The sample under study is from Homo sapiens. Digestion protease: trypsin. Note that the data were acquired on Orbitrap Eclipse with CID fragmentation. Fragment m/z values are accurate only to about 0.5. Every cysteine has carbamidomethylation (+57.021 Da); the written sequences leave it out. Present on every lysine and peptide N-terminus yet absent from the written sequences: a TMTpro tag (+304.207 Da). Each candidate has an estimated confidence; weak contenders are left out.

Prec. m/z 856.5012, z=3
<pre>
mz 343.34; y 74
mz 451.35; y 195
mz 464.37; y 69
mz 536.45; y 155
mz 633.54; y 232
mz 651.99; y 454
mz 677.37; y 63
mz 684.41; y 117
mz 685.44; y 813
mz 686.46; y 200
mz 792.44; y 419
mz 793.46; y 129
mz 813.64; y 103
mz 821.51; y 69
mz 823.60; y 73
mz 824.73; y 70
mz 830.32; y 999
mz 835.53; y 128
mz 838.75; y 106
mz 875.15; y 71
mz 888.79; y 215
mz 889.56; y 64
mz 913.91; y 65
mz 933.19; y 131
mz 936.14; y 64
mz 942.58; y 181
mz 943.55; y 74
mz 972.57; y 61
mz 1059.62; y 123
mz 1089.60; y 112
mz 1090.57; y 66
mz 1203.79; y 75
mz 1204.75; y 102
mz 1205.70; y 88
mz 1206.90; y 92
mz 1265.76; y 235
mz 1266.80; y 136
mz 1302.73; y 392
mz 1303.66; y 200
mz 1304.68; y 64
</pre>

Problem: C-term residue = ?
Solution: Lysine (K).

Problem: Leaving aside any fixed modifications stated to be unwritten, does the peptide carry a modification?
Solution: Modifications to report: none.

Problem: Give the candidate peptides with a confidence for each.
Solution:
  GIMADPTVNVPLLGTVPHK (0.99)

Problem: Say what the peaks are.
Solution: 685.44 (y3) | 651.99 (b10 2+) | 792.44 (b5) | 1302.73 (b10) | 1265.76 (y9) | 633.54 (y9 2+) | 888.79 (y14 2+) | 686.46 (y3 isotope) | 1303.66 (b10 isotope) | 451.35 (y1) | 942.58 (y6) | 1266.80 (y9 isotope) | 933.19 (b16-H2O 2+) | 793.46 (b5 isotope) | 1089.60 (b8) | 813.64 (b13 2+) | 1203.79 (b9) | 343.34 (y3 2+) | 943.55 (y6 isotope) | 1090.57 (b8 isotope) | 677.37 (b4)

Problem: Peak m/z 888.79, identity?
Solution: What appears at m/z 888.79 is y14 2+, namely the last 14 residues (PTVNVPLLGTVPHK), charge 2+.